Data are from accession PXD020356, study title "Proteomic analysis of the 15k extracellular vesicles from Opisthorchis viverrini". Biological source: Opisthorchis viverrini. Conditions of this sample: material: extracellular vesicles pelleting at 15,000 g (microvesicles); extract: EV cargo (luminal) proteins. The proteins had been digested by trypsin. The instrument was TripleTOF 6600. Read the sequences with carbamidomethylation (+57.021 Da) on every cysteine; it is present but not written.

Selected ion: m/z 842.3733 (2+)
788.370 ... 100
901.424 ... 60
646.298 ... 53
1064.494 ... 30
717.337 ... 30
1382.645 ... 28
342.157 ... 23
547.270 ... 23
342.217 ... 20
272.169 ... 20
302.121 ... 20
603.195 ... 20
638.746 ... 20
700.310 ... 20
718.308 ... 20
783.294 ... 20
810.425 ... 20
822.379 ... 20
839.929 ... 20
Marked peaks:
y8+: 788.37
y6+: 646.30
y7+: 717.34
y14+: 1382.65
b2+: 302.12
y7-NH3+: 700.31
b7+: 783.29
Match: WDSSGSYLAAGDNQGR (probable)
Elemental formula: C70H102N22O27 | Explained intensity: 48% | Backbone bonds with an ion: 5 of 15 | Precursor neutral mass: 1682.732 Da